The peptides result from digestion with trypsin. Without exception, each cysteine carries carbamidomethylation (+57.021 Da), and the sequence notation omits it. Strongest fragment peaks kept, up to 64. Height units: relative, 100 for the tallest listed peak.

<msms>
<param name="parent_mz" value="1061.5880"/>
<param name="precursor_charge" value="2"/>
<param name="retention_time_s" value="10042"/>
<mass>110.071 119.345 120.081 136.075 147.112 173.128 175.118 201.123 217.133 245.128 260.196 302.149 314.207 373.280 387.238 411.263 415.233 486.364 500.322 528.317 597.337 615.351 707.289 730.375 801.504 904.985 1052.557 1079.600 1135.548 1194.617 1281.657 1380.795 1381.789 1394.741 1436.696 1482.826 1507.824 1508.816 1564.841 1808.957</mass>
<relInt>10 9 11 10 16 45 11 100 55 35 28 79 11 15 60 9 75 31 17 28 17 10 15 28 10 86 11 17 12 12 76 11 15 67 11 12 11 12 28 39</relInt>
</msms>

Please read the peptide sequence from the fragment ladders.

The neutral mass of the precursor (m/z 1061.5880, 2+) is 2121.161 Da.

y fragments, read from the C-terminus, starting with one water and one proton (19.018):
y1 147.112: +128.094 = K
y2 260.196: +113.084 = L/I
y3 373.280: +113.084 = L/I
y4 486.364: +113.084 = L/I
y 801.504: +315.140 = perhaps E + W (order unknown)
y 1079.600: +278.096 = perhaps D + Y, or F + M (order unknown)
y 1194.617: +115.017 = D
y 1281.657: +87.040 = S
y 1394.741: +113.084 = L/I
y 1507.824: +113.083 = L/I
y 1564.841: +57.017 = G
y 1808.957: +244.116 = perhaps F + P, or L/I + M (order unknown)
From the last y ion to the intact peptide (MH+): 313.21 = an unread stretch

Start at 1.007 (a proton) and follow the b series from the N-terminus:
b2 201.123: +200.116 = perhaps L/I + S, or T + V (order unknown)
b3 314.207: +113.084 = L/I
b4 411.263: +97.056 = P
b6 615.351: +204.088 = perhaps F + G (order unknown)

The complement of y 1564.841 lies 147.07 from b 411.263: F

From these steps alone: [200.116]LPFGLLSD[278.096][315.140]LLLK. Mass does not tell L from I, so L stands for either.

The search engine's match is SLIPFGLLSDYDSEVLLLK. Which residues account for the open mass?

- SL: calculated 200.116, observed 200.116
- YD: calculated 278.090, observed 278.096
- SEV: calculated 315.143, observed 315.140
Its calculated mass is 2121.161 Da, and the precursor gives 2121.161.

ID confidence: high, 99%
Ion assignments: 147.11 y1, 260.20 y2, 373.28 y3, 486.36 y4, 801.50 y7, 1079.60 y9, 1194.62 y10, 1281.66 y11, 1394.74 y12, 1507.82 y13, 1564.84 y14, 1808.96 y16, 904.99 y16++, 201.12 b2, 314.21 b3, 411.26 b4, 615.35 b6, 597.34 b6-H2O, 173.13 a2, 217.13 internal PF-CO, 245.13 internal PF, 302.15 internal PFG, 415.23 internal IPFG, 528.32 internal PFGLL, 120.08 F immonium, 136.08 Y immonium, 1508.82 y13 isotope